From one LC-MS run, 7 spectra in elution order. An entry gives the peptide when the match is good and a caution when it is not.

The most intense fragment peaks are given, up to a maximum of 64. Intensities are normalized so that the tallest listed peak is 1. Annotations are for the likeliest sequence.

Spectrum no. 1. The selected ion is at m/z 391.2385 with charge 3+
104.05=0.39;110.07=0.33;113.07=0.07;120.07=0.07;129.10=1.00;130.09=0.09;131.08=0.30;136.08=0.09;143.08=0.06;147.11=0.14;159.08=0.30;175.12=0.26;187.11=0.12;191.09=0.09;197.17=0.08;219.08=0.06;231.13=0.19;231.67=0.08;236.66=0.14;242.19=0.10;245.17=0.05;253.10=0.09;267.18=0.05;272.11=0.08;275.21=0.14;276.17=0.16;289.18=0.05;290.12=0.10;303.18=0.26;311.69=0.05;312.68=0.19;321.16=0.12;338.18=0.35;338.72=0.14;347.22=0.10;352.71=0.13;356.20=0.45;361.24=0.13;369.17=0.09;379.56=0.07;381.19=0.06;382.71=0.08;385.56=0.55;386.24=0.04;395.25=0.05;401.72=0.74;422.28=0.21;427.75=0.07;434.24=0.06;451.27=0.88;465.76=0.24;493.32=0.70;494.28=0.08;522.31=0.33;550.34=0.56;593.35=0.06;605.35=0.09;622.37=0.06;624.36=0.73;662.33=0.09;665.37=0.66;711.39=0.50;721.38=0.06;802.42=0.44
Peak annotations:
ion	m/z
y(1) +R	175.12
y(2) +Y	338.18
y(3) +L	451.27
y(4) +V	550.34
y(5) +D	665.37
y(6) +H	802.42
y(6)^2	401.72
y(7)^2 +K	465.76
y(8)^2 +L	522.31
b(2) +KL	242.19
b(5) +KHD	622.37
b(5)^2	311.69
y(2)-17	321.16
y(3)-17	434.24
b(4)-18^2	245.17
b(5)-17	605.35
b(5)-17^2	303.18
b(6)-17^2	352.71
p-17^3	385.56
internal HD	253.10
internal KHD	381.19
internal LKHD	494.28
immonium H	110.07
immonium Y	136.08
Proposed sequence: KLKHDVLYR (99%)

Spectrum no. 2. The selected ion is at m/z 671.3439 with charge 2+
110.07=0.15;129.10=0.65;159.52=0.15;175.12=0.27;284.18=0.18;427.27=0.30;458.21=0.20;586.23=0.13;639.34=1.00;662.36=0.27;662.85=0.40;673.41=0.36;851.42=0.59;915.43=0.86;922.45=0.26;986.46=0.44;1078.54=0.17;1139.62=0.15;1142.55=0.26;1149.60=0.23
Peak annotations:
ion	m/z
y(1) +R	175.12
y(7)	915.43
y(7)^2	458.21
y(8) +A	986.46
y(10) +GV	1142.55
b(5)	427.27
y(7)-64	851.42
y(11)-64	1149.60
p-64^2	639.34
immonium H	110.07
Proposed sequence: KAGVAPEMM[+15.9949]VHR (45%); else KAGVAPEM[+15.9949]MVHR (45%)
These differ only in where the modification sits.

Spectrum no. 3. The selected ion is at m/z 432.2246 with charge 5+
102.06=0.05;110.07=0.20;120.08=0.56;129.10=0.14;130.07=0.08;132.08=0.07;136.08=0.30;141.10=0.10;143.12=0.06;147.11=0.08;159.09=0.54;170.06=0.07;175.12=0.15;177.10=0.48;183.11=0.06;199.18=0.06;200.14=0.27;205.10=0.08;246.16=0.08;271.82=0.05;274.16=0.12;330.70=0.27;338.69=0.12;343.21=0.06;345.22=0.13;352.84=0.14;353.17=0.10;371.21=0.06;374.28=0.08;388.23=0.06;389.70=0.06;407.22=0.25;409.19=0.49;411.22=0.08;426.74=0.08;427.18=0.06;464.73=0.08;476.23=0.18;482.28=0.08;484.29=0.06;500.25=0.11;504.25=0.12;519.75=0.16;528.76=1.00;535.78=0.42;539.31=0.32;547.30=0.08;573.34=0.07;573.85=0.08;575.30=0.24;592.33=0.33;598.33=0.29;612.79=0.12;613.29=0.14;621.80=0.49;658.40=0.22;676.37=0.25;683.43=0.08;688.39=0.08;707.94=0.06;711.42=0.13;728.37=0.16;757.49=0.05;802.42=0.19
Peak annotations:
ion	m/z
y(1) +R	175.12
y(2) +A	246.16
y(3) +V	345.22
y(4) +H	482.28
y(5) +G	539.31
y(6) +H	676.37
y(6)^2	338.69
y(7)^2 +H	407.22
y(7)^3	271.82
y(8)^2 +D	464.73
y(9)^2 +A	500.25
y(10)^2 +G	528.76
y(10)^3	352.84
y(11)^2 +W	621.80
b(2) +GF	205.10
b(4) +DR	476.23
b(5) +V	575.30
b(6) +I	688.39
b(7) +N	802.42
y(10)-18^2	519.75
y(11)-18^2	612.79
y(11)-17^2	613.29
a(2)	177.10
a(5)	547.30
internal DRV	371.21
internal DRVI	484.29
immonium H	110.07
immonium F	120.08
immonium W	159.09
Proposed sequence: GFDRVINIWGADHHGHVAR (99%)

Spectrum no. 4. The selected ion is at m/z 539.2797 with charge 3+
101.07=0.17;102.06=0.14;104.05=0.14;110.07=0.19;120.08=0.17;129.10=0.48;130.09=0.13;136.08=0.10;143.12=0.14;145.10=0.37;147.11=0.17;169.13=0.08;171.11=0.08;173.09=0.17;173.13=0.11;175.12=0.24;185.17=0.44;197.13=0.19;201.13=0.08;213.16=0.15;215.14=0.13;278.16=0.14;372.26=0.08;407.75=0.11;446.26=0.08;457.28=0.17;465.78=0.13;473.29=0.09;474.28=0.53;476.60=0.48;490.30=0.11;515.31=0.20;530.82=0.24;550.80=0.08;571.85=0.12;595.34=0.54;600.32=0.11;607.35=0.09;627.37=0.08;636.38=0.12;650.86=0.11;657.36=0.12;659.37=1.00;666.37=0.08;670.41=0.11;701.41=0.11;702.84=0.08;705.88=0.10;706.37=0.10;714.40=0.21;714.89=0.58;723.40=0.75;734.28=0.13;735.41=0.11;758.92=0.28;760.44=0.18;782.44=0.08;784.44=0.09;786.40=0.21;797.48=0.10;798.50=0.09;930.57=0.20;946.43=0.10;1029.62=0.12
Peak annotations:
ion	m/z
y(1) +K	147.11
y(2) +M	278.16
y(4) +PV	474.28
y(6) +PV	670.41
y(7) +N	784.44
y(10)^2 +HFM	600.32
b(2) +VI	213.16
b(8)	946.43
y(1)-18	129.10
y(1)-17	130.09
a(2)	185.17
immonium M	104.05
immonium H	110.07
immonium F	120.08
Proposed sequence: VIGM[+15.9949]HFMNPVPVMK (70%); else VIGMHFM[+15.9949]NPVPVMK (30%)
These differ only in where the modification sits.

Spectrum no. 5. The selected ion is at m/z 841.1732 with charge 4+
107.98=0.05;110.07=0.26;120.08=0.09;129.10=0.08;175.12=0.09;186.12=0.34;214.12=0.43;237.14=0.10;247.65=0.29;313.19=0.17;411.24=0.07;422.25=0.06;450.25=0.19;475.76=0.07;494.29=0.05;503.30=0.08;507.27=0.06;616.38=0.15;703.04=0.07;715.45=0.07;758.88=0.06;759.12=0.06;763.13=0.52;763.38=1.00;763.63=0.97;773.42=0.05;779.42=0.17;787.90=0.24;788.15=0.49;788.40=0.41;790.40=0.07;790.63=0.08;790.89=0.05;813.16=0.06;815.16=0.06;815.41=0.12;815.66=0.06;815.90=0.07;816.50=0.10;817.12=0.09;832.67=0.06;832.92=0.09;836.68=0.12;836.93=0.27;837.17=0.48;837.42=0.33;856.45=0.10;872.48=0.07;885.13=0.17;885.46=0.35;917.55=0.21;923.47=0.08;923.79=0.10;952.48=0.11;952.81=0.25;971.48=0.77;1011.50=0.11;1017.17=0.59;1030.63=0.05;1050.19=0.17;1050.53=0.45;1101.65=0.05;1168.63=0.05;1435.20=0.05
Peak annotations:
ion	m/z
y(1) +R	175.12
y(3) +YR	494.29
y(3)^2	247.65
y(6)^2 +LVD	411.24
y(7)^2 +E	475.76
y(23)^3	885.13
y(24)^3 +D	923.47
y(25)^3 +S	952.48
y(26)^3 +G	971.48
y(27)^3 +H	1017.17
y(27)^4	763.13
y(28)^3 +V	1050.19
y(28)^4	787.90
b(2) +NV	214.12
b(3) +V	313.19
b(4) +H	450.25
b(5) +G	507.27
a(2)	186.12
a(4)	422.25
immonium H	110.07
immonium F	120.08
y(27)^4 iso1	763.38
y(27)^4 iso2	763.63
y(28)^4 iso1	788.15
y(28)^4 iso2	788.40
y(23)^3 iso1	885.46
y(25)^3 iso1	952.81
y(28)^3 iso1	1050.53
Proposed sequence: NVVHGSDSPASAGREINLFFSPEELVDYRR (90%)

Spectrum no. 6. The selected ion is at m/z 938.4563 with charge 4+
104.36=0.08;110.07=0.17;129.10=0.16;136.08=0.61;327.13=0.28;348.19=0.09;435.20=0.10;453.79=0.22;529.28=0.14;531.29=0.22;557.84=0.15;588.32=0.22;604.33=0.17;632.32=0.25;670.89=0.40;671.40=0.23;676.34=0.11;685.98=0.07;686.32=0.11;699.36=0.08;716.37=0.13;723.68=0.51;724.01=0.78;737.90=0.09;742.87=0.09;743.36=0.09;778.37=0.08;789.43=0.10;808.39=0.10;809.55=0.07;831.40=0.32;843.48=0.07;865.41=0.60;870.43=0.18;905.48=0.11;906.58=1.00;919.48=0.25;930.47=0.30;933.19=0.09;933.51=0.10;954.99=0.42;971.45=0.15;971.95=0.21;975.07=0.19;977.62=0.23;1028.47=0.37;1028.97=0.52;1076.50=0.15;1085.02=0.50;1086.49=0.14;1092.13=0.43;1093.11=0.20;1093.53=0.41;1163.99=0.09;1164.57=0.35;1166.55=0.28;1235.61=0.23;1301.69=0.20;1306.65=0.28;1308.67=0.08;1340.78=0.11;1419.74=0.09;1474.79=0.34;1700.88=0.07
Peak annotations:
ion	m/z
y(4)	531.29
y(5) +G	588.32
y(6) +Q	716.37
y(7) +D	831.40
y(8) +V	930.47
y(9) +Y	1093.53
y(10) +A	1164.57
y(11) +A	1235.61
y(12) +A	1306.65
y(13) +I	1419.74
y(16)^2 +NLY	905.48
b(14)^2	742.87
b(15)^2 +M	808.39
b(16)^2 +N	865.41
b(18)^2 +PD	971.45
b(19)^2 +N	1028.47
b(19)^3	685.98
b(20)^2 +L	1085.02
b(20)^3	723.68
b(21)^2 +Y	1166.55
y(1)-18	129.10
y(6)-17	699.36
y(9)-17	1076.50
b(13)-18^2	676.34
internal NPD	327.13
internal YIA	348.19
immonium H	110.07
immonium Y	136.08
b(19)^3 iso1	686.32
b(20)^3 iso1	724.01
b(18)^2 iso1	971.95
b(19)^2 iso1	1028.97
Proposed sequence: VIKSAAANAEHNYDMNPDNLYIAAAYVDQGPTWK (90%)

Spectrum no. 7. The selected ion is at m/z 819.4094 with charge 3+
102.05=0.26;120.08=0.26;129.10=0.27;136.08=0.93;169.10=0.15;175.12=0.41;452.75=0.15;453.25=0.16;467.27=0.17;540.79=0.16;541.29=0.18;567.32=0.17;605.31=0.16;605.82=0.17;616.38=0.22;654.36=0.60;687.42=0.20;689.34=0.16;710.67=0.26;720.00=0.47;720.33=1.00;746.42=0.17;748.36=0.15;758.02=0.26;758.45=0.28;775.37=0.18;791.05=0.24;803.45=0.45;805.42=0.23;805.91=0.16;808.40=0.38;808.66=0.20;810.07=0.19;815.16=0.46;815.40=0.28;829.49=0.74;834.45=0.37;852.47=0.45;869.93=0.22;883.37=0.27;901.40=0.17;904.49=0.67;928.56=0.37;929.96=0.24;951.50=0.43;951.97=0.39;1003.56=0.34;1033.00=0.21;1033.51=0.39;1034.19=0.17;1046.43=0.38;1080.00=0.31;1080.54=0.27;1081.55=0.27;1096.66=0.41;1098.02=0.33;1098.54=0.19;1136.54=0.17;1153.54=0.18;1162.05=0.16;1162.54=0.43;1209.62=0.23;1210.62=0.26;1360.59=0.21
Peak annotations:
ion	m/z
y(1) +R	175.12
y(6)	616.38
y(7) +A	687.42
y(8) +A	758.45
y(9) +A	829.49
y(10) +V	928.56
y(12) +PA	1096.66
b(8)	883.37
b(9) +Y	1046.43
b(12) +LSN	1360.59
immonium E	102.05
immonium Y	136.08
Proposed sequence: M[+15.9949]GHPESEVYLSNPAVAAASAILGR (90%)

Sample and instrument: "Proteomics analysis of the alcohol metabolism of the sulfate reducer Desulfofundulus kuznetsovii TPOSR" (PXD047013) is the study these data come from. Sample origin: Desulfofundulus sp. TPOSR. Sample conditions: strain: TPOSR (DSM 110707); genome: GCF_011393055.1; material: cells; treatment: lactate (20 mM) as electron donor; time: mid-exponential phase. Digested with trypsin. Spectra from Orbitrap Exploris 480, fragmentation method HCD.